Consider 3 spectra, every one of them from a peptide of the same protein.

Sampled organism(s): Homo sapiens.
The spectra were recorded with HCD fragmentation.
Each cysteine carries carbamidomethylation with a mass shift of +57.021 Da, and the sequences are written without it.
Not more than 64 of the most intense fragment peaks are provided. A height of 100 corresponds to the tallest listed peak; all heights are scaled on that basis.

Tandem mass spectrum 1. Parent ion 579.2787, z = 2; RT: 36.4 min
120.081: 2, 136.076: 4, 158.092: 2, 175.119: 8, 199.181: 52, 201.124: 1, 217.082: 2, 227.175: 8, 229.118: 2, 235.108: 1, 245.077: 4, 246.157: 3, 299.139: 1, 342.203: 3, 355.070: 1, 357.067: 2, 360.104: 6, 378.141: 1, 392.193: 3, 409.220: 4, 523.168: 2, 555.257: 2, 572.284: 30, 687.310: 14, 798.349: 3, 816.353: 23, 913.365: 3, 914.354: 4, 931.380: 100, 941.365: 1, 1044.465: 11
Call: LIDEDYYAR, very high
Fragment ions: 136.076 immonium Y | 158.092 y1-NH3 | 175.119 y1 | 199.181 a2 | 201.124 int. ID-CO | 217.082 int. DE-CO | 227.175 b2 | 229.118 int. ID | 235.108 int. YA | 245.077 int. DE | 246.157 y2 | 342.203 b3 | 360.104 int. DED | 392.193 y3-NH3 | 409.220 y3 | 523.168 int. DEDY | 555.257 y4-NH3 | 572.284 y4 | 687.310 y5 | 798.349 y6-H2O | 816.353 y6 | 913.365 y7-H2O | 914.354 y7-NH3 | 931.380 y7 | 1044.465 y8

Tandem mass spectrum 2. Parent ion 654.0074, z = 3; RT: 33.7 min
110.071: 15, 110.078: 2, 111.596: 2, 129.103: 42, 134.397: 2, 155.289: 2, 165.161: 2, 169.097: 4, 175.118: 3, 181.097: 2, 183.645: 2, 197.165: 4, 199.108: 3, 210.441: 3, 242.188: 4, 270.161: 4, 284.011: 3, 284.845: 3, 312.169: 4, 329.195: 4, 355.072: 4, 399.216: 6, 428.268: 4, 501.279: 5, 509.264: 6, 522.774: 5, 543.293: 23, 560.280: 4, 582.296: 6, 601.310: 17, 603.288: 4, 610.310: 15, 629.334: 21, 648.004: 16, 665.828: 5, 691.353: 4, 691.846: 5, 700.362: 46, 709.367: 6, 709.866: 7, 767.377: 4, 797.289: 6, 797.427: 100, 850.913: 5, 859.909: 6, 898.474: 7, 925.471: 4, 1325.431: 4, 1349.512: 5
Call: KIWDPTPSHTPAGAATPGR, very high
Fragment ions: 110.071 immonium H | 169.097 int. PA | 175.118 y1 | 181.097 int. PT-H2O | 199.108 int. PT | 242.188 b2 | 312.169 y3-NH3 | 329.195 y3 | 399.216 y9(2+) | 428.268 b3 | 501.279 y5 | 509.264 y11-H2O(2+) | 522.774 b9-H2O(2+) | 543.293 b4 | 582.296 b10(2+) | 601.310 y13-H2O(2+) | 610.310 y13(2+) | 629.334 y7 | 648.004 precursor-H2O(3+) | 700.362 y8 | 709.367 y15(2+) | 709.866 y15(2+) isotope | 797.427 y9 | 850.913 y17-H2O(2+) | 859.909 y17(2+) | 898.474 y10 | 925.471 b8

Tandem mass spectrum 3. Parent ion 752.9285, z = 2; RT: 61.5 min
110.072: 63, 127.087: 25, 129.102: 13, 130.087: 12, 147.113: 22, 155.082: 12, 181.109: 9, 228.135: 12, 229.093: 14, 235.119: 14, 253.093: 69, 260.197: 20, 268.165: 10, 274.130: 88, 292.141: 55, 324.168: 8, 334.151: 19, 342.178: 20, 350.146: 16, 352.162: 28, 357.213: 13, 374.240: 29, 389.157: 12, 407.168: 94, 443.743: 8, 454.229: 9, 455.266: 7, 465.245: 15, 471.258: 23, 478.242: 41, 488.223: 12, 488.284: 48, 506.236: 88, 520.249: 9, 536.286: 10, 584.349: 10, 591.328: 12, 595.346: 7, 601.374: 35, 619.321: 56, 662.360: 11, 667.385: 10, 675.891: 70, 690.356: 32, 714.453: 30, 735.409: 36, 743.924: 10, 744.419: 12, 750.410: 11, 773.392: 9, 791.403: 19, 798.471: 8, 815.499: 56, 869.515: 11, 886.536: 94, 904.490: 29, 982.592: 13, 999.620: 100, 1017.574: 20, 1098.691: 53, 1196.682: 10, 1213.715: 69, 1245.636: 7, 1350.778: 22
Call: GPHDVLATLLNNLK, very high
Fragment ions: 110.072 immonium H | 127.087 a2 | 129.102 y1-H2O | 130.087 y1-NH3 | 147.113 y1 | 155.082 b2 | 228.135 int. LN | 229.093 int. NN | 235.119 int. PH | 253.093 int. HD | 260.197 y2 | 274.130 b3-H2O | 292.141 b3 | 342.178 int. LNN | 350.146 int. PHD | 352.162 int. HDV | 357.213 y3-NH3 | 374.240 y3 | 389.157 b4-H2O | 407.168 b4 | 443.743 b9-H2O(2+) | 455.266 int. LLNN | 465.245 int. HDVL | 471.258 y4-NH3 | 478.242 a5 | 488.223 b5-H2O | 488.284 y4 | 506.236 b5 | 591.328 a6 | 619.321 b6 | 662.360 a7 | 667.385 y12-NH3(2+) | 675.891 y12(2+) | 690.356 b7 | 714.453 y6 | 743.924 precursor-H2O(2+) | 744.419 precursor-NH3(2+) | 773.392 b8-H2O | 791.403 b8 | 798.471 y7-NH3 | 815.499 y7 | 869.515 y8-NH3 | 886.536 y8 | 904.490 b9 | 982.592 y9-NH3 | 999.620 y9 | 1017.574 b10 | 1098.691 y10 | 1196.682 y11-NH3 | 1213.715 y11 | 1350.778 y12

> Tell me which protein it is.
Splicing factor 3B subunit 1 (SF3B1, O75533).

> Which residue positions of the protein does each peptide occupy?
KIWDPTPSHTPAGAATPGR (252-270), LIDEDYYAR (582-590), GPHDVLATLLNNLK (1089-1102).

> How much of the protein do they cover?
42 out of 1304 residues (3%).